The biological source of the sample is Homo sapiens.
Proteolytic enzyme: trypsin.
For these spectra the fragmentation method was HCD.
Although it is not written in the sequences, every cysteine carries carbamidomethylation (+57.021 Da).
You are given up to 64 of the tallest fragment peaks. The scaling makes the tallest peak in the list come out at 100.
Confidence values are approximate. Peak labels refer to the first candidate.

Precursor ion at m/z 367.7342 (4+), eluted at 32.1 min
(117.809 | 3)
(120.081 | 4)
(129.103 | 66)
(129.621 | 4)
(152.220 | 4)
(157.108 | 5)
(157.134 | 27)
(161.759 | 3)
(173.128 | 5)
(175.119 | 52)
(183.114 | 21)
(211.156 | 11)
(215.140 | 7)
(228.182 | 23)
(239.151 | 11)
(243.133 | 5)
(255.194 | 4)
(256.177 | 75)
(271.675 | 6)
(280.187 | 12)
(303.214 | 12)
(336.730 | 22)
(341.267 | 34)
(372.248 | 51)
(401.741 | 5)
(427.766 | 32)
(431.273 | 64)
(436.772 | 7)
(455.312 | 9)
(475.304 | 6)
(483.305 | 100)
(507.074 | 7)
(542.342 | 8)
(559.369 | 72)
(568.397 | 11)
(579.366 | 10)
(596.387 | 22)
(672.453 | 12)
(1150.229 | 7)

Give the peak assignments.
b2-17^2	120.081
y1-18	157.108
y1	175.119
internal LE-28	215.140
a2	228.182
b2-17	239.151
internal LE	243.133
b2	256.177
y4-17^2	271.675
y4^2	280.187
y2	303.214
y5^2	336.730
a3	341.267
y6^2	372.248
y7-18^2	427.766
y3	431.273
y7^2	436.772
a4	455.312
b4	483.305
y4-17	542.342
y4	559.369
a5	568.397
b5-17	579.366
b5	596.387
y5	672.453

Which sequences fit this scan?
- RVLNLEALKQKR (confidence 0.99)

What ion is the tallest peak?
The peak at m/z 483.305 belongs to b4, i.e. the first 4 residues (RVLN), charge 1+.

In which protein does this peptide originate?
DENN domain-containing protein 10 (DENND10, Q8TCE6), residues 325 to 336 (other genes whose proteins hold it: 1).

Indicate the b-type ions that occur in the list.
b2, b4 and b5.

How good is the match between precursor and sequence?
The error is +2.2 ppm, given a calculated m/z of 367.7334.